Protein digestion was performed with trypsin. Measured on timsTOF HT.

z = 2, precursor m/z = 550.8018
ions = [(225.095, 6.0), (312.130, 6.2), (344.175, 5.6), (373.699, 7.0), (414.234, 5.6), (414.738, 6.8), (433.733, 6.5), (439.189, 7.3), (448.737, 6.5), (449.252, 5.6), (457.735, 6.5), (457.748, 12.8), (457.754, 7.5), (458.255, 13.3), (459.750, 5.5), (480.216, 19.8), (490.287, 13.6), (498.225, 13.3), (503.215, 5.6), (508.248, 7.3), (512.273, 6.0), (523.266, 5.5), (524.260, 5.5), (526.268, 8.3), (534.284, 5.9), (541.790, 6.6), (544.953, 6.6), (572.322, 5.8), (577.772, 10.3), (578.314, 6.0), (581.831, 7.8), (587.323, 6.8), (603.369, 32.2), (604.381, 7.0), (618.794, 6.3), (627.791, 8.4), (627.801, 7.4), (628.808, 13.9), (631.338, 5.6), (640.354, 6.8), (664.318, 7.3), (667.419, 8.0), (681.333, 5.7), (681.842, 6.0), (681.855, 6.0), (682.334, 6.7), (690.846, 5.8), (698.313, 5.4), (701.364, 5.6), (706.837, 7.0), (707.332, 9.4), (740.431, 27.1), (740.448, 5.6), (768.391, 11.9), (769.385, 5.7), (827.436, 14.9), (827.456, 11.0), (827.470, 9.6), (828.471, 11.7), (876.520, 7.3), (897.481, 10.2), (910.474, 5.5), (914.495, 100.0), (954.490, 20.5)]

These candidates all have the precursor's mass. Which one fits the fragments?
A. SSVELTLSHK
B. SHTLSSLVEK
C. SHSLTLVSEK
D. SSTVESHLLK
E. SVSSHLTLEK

E
Count of matched b and y ions: 3 for A, 4 for B, 5 for C, 1 for D and 9 for E.

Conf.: 99%
Peaks accounted for:
312.130,int. SSH
414.234,y7²⁺
448.737,y8-H2O²⁺
457.748,y8²⁺
480.216,b5-H2O
490.287,y4
498.225,b5
541.790,precursor-H2O²⁺
603.369,y5
740.431,y6
827.456,y7
897.481,y8-NH3
914.495,y8
954.490,b9